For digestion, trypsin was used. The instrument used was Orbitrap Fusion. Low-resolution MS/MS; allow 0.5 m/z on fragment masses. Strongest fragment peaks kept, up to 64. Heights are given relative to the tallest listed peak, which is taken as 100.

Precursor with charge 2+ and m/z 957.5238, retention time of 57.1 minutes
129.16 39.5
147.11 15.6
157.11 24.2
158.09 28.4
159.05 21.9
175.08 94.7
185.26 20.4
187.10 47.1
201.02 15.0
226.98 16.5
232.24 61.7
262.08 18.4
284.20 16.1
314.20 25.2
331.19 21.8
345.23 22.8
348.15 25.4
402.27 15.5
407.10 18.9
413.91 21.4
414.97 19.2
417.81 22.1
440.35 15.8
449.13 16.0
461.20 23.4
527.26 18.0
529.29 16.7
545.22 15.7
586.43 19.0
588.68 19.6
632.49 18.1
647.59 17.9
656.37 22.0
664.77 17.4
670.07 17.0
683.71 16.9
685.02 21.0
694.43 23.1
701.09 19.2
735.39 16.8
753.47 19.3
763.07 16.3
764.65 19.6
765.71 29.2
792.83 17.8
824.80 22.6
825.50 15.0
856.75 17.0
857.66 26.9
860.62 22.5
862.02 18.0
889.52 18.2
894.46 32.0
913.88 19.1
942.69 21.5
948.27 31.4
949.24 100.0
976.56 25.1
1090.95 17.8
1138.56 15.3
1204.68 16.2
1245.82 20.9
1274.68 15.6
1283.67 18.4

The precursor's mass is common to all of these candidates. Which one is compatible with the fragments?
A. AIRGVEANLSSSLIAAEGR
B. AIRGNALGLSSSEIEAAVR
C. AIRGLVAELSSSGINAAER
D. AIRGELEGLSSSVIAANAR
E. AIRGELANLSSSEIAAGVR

Candidate E: AIRGELANLSSSEIAAGVR. The b and y ion matches total 3 for A, 6 for B, 3 for C, 6 for D and 14 for E.

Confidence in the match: very high
Fragment matches: 175.08 y1, 331.19 y3, 402.27 y4, 586.43 y6, 889.52 y9, 976.56 y10, 1274.68 y13, 185.26 b2, 527.26 b5, 825.50 b8, 158.09 y1-NH3, 314.20 y3-NH3, 157.11 a2 or y1-H2O, 694.43 b7-NH3 or y14^2+, 948.27 prec-H2O^2+